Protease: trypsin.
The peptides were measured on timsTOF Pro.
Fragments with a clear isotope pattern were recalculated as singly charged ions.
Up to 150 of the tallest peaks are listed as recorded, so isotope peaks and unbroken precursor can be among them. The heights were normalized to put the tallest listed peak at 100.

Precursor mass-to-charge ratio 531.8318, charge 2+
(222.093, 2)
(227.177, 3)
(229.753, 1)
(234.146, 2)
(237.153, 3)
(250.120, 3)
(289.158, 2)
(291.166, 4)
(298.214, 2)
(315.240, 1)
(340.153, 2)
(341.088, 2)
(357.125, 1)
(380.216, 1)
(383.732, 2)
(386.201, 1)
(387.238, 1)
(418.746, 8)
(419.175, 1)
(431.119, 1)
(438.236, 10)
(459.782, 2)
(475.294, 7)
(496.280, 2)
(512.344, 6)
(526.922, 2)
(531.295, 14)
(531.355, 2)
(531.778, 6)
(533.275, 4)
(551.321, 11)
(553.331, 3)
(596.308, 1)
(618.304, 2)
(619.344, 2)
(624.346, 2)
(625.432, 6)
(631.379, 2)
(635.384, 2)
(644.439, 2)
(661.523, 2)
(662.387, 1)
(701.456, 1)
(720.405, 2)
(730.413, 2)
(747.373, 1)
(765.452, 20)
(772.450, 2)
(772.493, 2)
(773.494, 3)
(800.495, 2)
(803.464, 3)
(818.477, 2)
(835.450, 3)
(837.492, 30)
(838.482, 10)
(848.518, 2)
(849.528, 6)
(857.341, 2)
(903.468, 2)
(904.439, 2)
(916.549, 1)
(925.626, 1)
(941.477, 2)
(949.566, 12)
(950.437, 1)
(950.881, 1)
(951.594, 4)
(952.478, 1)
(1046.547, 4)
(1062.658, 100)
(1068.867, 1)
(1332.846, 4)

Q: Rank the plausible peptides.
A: {"LLAK[hydroxyisobutyryl]LFGSK": 0.90}

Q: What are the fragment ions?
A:
b2: 227.177
y2: 234.146
y3: 291.166
b3: 298.214
y7^2: 418.746
y4: 438.236
y8^2: 475.294
b4: 512.344
y5: 551.321
b5: 625.432
y6: 765.452
b6: 772.493
y7-H2O: 818.477
b8: 916.549
y8: 949.566
p: 1062.658

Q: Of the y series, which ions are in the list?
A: y2, y3, y4, y5, y6, y7 and y8.